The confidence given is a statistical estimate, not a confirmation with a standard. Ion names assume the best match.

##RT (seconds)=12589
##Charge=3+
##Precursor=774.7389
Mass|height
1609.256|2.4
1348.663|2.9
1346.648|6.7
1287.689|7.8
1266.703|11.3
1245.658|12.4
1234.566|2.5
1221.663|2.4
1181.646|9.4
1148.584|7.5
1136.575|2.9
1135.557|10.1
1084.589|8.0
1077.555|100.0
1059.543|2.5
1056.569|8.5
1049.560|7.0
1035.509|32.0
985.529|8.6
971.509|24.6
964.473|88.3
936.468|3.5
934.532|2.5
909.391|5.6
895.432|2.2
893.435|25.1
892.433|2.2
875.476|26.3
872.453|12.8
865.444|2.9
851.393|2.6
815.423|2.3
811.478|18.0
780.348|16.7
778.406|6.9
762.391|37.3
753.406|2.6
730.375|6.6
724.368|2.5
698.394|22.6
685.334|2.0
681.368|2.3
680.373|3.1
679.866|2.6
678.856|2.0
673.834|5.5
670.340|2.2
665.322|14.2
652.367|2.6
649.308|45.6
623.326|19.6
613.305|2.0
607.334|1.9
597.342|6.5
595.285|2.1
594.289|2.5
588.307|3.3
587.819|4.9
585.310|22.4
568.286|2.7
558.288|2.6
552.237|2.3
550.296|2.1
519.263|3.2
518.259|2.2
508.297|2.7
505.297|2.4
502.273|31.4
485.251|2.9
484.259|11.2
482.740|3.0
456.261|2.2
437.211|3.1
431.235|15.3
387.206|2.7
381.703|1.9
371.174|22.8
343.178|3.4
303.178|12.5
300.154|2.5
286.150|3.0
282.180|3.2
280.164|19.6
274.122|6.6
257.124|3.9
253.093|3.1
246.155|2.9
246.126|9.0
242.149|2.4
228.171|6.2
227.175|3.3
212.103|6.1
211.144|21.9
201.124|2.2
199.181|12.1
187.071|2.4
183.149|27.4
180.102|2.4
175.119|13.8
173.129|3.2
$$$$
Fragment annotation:
- 175.119: y1 +R
- 303.178: y2 +Q
- 431.235: y3 +Q
- 502.273: y4 +A
- 649.308: y5 +M[+15.9949]
- 762.391: y6 +L
- 381.703: y6²⁺
- 875.476: y7 +L
- 1035.509: y8 +C[+57.0215]
- 518.259: y8²⁺
- 1148.584: y9 +L
- 623.326: y10²⁺ +P
- 679.866: y11²⁺ +L
- 187.071: b2 +DA
- 300.154: b3 +L
- 665.322: b6 +LDH
- 780.348: b7 +D
- 893.435: b8 +L
- 964.473: b9 +A
- 482.740: b9²⁺
- 1077.555: b10 +L
- 1287.689: b12 +PL
- 724.368: b13²⁺ +C[+57.0215]
- 286.150: y2-NH3
- 484.259: y4-H2O
- 485.251: y4-NH3
- 585.310: y5-CH4SO
- 698.394: y6-CH4SO
- 811.478: y7-CH4SO
- 971.509: y8-CH4SO
- 1084.589: y9-CH4SO
- 1181.646: y10-CH4SO
- 1059.543: b10-H2O
- 865.444: a8
- 1049.560: a10
- 753.406: precursor-CH4SO³⁺
- 183.149: internal-LP-CO
- 199.181: internal-LL-CO
- 211.144: internal-LP
- 227.175: internal-LL
- 246.126: internal-LC[+57.0215]-CO
- 253.093: internal-DH
- 257.124: internal-QQ
- 274.122: internal-LC[+57.0215]
- 282.180: internal-ALP
- 371.174: internal-PLC[+57.0215]
- 387.206: internal-LC[+57.0215]L
- 437.211: internal-HDLA
- 597.342: internal-PLC[+57.0215]LL
- 680.373: y11²⁺ iso1
Best candidate: DALLDHDLALPLC[+57.0215]LLM[+15.9949]AQQR 98%
PTMs: carbamidomethylation on C13 and oxidation on M16; Formula: C100H168N28O31S2; Precursor mass error: +3.3 ppm; Protein match: THO complex subunit 2 (THOC2, Q8NI27); Position in protein: 731-750; Protein's organism: Homo sapiens; Precursor neutral mass: 2321.195 Da

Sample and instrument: Organism of origin: Homo sapiens. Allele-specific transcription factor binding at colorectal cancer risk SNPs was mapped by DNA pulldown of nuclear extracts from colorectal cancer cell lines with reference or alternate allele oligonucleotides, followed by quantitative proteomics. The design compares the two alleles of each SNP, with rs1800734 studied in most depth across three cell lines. Nuclear extracts pulled down with allele-specific DNA baits, dimethyl labelled or label-free, digested; nanoLC-MS/MS on Q Exactive. Nuclear proteome by FASP and strong anion exchange fractionation, 4 h gradient. Sample conditions: strain: LoVo. Digestion enzyme: trypsin. Dissociation method: HCD.